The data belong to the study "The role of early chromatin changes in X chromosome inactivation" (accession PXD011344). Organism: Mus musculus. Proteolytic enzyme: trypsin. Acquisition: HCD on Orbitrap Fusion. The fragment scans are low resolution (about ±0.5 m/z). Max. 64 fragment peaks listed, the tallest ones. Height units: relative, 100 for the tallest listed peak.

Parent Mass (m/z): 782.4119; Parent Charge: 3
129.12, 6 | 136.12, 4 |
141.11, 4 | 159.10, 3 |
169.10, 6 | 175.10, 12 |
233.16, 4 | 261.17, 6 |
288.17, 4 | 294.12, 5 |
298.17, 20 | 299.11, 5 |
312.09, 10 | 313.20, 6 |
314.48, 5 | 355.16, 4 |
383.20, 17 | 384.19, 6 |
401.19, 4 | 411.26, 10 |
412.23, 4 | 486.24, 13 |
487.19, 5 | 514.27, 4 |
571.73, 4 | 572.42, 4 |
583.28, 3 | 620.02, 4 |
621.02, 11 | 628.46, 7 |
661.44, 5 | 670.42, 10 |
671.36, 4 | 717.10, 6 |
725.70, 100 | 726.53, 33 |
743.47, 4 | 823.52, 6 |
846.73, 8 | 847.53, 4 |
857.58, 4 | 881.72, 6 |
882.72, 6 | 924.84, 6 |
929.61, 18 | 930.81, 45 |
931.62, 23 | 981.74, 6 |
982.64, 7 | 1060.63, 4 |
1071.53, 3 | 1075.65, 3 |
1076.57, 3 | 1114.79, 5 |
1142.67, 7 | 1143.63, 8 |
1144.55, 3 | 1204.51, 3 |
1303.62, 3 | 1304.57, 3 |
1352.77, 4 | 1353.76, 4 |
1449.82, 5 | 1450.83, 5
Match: [Gln->pyro-Glu]-QSLACPAELPPLPSGLERDQIK (90%)
Modified residues: cyclisation to pyroglutamate on the N-terminus; Calculated mass: 2344.2097 Da; Precursor mass error: +1.8 ppm; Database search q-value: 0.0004; Protein's organism: Mus musculus; Neutral mass: 2344.214 Da
Assignments: y10+ 1142.67 | y11++ 628.46 | y12+ 1352.77 | y13+ 1449.82 | y13++ 725.70 | y15++ 846.73 | y17++ 930.81 | y17+++ 621.02 | b3+ 312.09 | b4+ 383.20 | b5+ 486.24 | b6+ 583.28 | y1-H2O+ 129.12 | b3-H2O+ 294.12 | b4+ 13C 384.19 | b5+ 13C 487.19 | y12+ 13C 1353.76 | y13+ 13C 1450.83